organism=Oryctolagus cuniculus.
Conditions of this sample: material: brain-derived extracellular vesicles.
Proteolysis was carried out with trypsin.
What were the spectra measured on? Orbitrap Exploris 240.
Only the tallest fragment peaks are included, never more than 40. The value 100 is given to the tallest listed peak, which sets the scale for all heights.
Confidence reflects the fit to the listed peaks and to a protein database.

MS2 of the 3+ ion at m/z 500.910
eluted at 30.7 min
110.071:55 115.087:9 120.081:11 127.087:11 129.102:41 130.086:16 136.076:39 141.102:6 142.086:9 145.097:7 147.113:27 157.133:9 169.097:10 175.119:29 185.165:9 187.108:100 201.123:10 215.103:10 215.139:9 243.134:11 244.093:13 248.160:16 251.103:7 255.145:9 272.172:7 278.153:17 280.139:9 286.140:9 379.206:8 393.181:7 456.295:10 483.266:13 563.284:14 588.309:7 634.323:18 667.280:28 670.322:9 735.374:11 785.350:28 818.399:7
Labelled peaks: imm(H) at 110.071, a2 at 115.087, y1-H2O at 129.102, y1-NH3 at 130.086, y1 at 147.113, y2 at 278.153, b3 at 280.139, int. GLD at 286.140, y3 at 393.181, y5 at 563.284, y6 at 634.323, b7 at 667.280, y7 at 735.374
Top candidate: AAHSEGNVTAGLDMK (99%)
Intensity explained: 38%
Bonds covered: 8 of 14
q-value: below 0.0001
Source protein: T-complex protein 1 subunit beta (CCT2, A0A5F9DM38)
Location: 508-522
Taxon: Oryctolagus cuniculus
Measured neutral mass: 1499.708 Da